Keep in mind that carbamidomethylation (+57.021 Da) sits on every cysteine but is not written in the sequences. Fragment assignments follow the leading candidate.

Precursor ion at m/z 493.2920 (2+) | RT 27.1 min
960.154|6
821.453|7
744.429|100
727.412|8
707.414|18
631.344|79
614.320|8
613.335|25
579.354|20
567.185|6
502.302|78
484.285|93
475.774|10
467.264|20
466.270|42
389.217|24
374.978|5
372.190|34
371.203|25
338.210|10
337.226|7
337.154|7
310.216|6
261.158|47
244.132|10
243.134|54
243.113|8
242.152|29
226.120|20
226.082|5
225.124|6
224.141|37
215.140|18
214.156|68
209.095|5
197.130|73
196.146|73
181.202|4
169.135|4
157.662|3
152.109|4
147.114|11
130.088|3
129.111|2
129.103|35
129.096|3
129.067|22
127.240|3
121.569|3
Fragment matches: 147.114: y1 +K, 261.158: y2 +N, 389.217: y3 +Q, 502.302: y4 +I, 631.344: y5 +E, 744.429: y6 +L, 242.152: b2 +QI, 129.103: y1-H2O, 130.088: y1-NH3, 244.132: y2-NH3, 371.203: y3-H2O, 372.190: y3-NH3, 613.335: y5-H2O, 614.320: y5-NH3, 224.141: b2-H2O, 225.124: b2-NH3, 337.226: b3-H2O, 338.210: b3-NH3, 466.270: b4-H2O, 579.354: b5-H2O, 707.414: b6-H2O, 821.453: b7-H2O, 214.156: a2, 215.140: int LE-CO, 243.134: int LE
Plausible peptides:
1. QILEIQNK (0.99)
PTMs: none; Elemental formula: C43H76N12O14; Theoretical neutral mass: 984.5604 Da; Precursor error: +9.2 ppm; Bond coverage: 6 of 7; From protein: Centromere protein P (CENPP, Q6IPU0); Measured neutral mass: 984.569 Da; Order not shown by the fragments: Q1-I2

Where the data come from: The biological material was derived from Homo sapiens. The spectra were recorded with HCD fragmentation.